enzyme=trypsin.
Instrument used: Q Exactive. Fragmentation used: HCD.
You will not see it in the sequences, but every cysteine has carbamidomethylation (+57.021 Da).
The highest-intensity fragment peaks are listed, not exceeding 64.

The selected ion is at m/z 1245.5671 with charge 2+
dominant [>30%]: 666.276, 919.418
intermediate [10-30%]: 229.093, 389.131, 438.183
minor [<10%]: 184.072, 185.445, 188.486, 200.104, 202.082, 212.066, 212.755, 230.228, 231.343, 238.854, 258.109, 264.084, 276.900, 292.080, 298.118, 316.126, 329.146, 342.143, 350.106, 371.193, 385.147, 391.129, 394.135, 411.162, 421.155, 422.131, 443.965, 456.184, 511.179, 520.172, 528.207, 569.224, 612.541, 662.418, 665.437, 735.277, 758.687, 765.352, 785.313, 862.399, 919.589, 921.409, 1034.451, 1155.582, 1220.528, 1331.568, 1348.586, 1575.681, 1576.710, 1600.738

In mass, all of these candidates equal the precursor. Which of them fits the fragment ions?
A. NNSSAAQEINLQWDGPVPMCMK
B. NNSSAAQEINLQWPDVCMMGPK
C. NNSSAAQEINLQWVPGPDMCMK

Answer: A

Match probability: 99%
Peak annotations:
y5: 666.276
y8: 919.418
int(PMC): 389.131
b2: 229.093
y3: 438.183
y10: 1220.528
y9: 1034.451
y11-NH3: 1331.568
y4: 569.224
y11: 1348.586
b3-H2O: 298.118
b3: 316.126
int(MC): 292.080
b8-NH3: 785.313
b5-H2O: 456.184
b6-NH3: 528.207
int(PMCM): 520.172
int(AQ): 200.104
int(QE): 258.109
y6: 765.352
int(AQE): 329.146
y7: 862.399
b2-NH3: 212.066
int(QEI): 371.193
b4-H2O: 385.147
y3-NH3: 421.155
int(MC-CO): 264.084
int(NS): 202.082
int(NS-H2O): 184.072